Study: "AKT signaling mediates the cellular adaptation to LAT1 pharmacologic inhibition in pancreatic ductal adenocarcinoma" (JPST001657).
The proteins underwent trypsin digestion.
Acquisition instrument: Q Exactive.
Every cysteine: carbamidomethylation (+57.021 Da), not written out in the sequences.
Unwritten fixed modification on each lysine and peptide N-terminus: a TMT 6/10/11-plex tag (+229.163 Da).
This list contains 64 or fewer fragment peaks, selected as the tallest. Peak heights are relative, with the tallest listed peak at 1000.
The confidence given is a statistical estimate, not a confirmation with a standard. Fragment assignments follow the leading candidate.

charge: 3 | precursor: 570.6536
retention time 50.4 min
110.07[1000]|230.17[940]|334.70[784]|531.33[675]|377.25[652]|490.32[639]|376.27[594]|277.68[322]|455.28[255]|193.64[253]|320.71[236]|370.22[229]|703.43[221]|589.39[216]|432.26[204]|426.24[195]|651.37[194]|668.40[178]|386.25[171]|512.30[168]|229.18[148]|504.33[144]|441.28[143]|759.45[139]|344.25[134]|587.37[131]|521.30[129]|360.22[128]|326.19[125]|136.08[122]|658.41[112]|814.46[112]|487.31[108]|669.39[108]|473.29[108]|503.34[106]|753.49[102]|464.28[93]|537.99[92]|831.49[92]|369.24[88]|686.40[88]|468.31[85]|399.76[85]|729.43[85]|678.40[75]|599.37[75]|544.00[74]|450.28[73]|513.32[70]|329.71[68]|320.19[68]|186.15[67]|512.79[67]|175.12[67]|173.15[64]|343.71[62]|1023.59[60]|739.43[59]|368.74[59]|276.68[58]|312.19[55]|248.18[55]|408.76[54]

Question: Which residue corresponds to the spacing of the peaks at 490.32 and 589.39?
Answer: Observed difference: 99.07. Matching residue: valine (V). Residue mass: 99.07.

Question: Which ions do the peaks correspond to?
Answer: y1 376.27 | y2 490.32 | y3 589.39 | y4 703.43 | y5 831.49 | b1++ 193.64 | y2-NH3 473.29 | y4-NH3 686.40 | y5-NH3 814.46 | b2-NH3 468.31 | b3-H3PO4++ 277.68 | b4-H3PO4 668.40 | b4-H3PO4++ 334.70 | b6-H3PO4++ 455.28 | b7-H3PO4 1023.59 | b7-H3PO4++ 512.30 | prec-H3PO4+++ 537.99 | cleaved tag 230.17

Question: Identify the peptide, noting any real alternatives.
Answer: RVS[Phospho]NIQNVNK
Confidence in the match: 99%

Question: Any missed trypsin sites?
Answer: Total missed: 1 (after R1).

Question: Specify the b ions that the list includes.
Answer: b1.

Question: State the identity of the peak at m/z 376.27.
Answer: For m/z 376.27, the assignment is y1: the last residue (K), charge 1+.